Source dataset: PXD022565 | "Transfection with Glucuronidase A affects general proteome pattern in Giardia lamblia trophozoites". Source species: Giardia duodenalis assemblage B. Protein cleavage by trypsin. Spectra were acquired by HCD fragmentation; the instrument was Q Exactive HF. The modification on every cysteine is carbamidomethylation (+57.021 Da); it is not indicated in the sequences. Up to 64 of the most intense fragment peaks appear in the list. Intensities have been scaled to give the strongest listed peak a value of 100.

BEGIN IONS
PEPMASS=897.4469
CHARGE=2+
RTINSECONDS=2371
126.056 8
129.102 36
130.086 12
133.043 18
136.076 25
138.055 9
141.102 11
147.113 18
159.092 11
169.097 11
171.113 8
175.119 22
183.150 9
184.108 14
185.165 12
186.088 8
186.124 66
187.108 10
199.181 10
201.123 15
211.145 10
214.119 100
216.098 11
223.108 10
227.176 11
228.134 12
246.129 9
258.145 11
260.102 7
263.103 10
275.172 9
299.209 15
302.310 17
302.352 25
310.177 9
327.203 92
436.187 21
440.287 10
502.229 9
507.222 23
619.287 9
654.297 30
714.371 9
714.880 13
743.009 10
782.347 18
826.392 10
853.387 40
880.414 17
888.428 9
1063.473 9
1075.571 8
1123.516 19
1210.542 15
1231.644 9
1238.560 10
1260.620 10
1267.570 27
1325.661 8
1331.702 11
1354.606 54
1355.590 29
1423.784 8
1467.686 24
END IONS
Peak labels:
y1 +K: 147.113
y3 +CE: 436.187
y4 +A: 507.222
y5 +F: 654.297
y6 +Q: 782.347
y7 +A: 853.387
y10 +GNV: 1123.516
y11 +S: 1210.542
y12 +G: 1267.570
y13 +S: 1354.606
y14 +L: 1467.686
b2 +NV: 214.119
b3 +L: 327.203
b4 +L: 440.287
y1-H2O: 129.102
y1-NH3: 130.086
y2-H2O: 258.145
b3-NH3: 310.177
a2: 186.124
a3: 299.209
internal-VA: 171.113
internal-LL-CO: 199.181
internal-LS: 201.123
internal-LL: 227.176
immonium C(cam): 133.043
Putative peptide: NVLLSGSGNVAQFACEK
Match confidence: firm, 99%
Other contenders: -
Monoisotopic mass: 1792.8778 Da
Cleavages seen: 12 of 16
Neutral mass: 1792.879 Da
Residues the ladder does not order: N1-V2, G8-V10, C15-E16